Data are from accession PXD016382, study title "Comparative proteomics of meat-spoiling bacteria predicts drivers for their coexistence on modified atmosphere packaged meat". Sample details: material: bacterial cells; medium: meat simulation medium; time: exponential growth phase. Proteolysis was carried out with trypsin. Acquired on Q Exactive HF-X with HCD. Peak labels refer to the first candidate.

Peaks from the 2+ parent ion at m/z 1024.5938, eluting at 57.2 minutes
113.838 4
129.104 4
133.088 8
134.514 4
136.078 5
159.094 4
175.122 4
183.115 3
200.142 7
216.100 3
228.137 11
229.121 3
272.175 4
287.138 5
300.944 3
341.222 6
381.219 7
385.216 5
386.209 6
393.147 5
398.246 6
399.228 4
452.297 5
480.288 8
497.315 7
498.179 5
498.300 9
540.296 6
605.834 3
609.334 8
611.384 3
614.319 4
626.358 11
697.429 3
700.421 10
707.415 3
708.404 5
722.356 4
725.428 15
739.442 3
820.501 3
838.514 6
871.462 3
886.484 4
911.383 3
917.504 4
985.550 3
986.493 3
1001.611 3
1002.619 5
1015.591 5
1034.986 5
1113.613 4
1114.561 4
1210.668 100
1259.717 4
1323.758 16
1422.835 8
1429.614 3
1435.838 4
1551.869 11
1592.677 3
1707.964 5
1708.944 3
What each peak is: y(1) +R 175.122, y(6) 700.421, y(8) +AD 886.484, y(9) +V 985.550, y(11) +GA 1113.613, y(12) +P 1210.668, y(12)^2 605.834, y(13) +I 1323.758, y(14) +V 1422.835, y(15) +E 1551.869, y(17) +GV 1707.964, b(2) +QV 228.137, b(3) +I 341.222, b(4) +G 398.246, b(5) +V 497.315, b(6) +E 626.358, b(7) +V 725.428, b(8) +I 838.514, b(4)-NH3 381.219, b(5)-NH3 480.288, b(6)-NH3 609.334, b(7)-H2O 707.415, b(7)-NH3 708.404, b(8)-H2O 820.501, a(2) 200.142, a(7) 697.429, precursor-H2O^2 1015.591, internal VE 229.121, internal GVEV 385.216, internal IGVE 399.228
Proposed sequence: QVIGVEVIPGAVADAQINVR
Certainty: 99%
Chemical formula: C90H154N26O28 | Theoretical neutral mass: 2047.1426 Da | Error: +14.9 ppm | Intensity explained: 67% | Bonds covered: 12 of 19 | Taxon: Leuconostoc gasicomitatum | Measured neutral mass: 2047.173 Da